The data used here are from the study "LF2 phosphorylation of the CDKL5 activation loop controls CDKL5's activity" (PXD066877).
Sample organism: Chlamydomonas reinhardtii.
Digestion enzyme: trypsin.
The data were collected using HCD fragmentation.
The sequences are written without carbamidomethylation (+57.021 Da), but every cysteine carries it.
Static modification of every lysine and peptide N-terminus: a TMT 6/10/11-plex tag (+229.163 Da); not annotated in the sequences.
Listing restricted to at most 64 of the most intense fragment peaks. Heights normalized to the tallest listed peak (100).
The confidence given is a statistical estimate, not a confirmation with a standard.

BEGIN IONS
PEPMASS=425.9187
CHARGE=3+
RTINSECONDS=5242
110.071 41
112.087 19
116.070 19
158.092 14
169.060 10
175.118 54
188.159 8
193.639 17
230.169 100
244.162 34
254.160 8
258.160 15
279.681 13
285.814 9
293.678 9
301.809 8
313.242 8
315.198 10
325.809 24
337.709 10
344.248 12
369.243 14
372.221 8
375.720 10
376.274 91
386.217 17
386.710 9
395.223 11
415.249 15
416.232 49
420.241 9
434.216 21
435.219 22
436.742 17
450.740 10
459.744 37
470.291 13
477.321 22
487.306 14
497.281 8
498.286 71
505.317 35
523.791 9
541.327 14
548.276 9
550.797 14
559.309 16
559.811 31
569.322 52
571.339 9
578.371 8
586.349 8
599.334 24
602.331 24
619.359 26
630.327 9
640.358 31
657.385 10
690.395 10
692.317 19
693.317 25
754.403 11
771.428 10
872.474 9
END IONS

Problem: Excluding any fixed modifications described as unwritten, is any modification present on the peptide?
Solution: No modifications to list.

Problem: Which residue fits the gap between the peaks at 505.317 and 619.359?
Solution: The gap equals 114.042 and corresponds to asparagine (N), which has a residue mass of 114.043.

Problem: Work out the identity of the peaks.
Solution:
112.087 R-17 immonium
193.639 b1(2+)
230.169 tag ion
258.160 b2(2+)
293.678 b3(2+)
376.274 y1
386.217 b5(2+)
420.241 p-17(3+)
450.740 b6(2+)
487.306 y2-18
498.286 b2-17
505.317 y2
569.322 b3-17
586.349 b3
602.331 y3-17
619.359 y3
640.358 b4-17
657.385 b4
690.395 y4
754.403 b5-17
771.428 b5

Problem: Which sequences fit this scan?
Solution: REAANEK [99%]

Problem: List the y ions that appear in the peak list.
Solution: y1, y2, y3 and y4.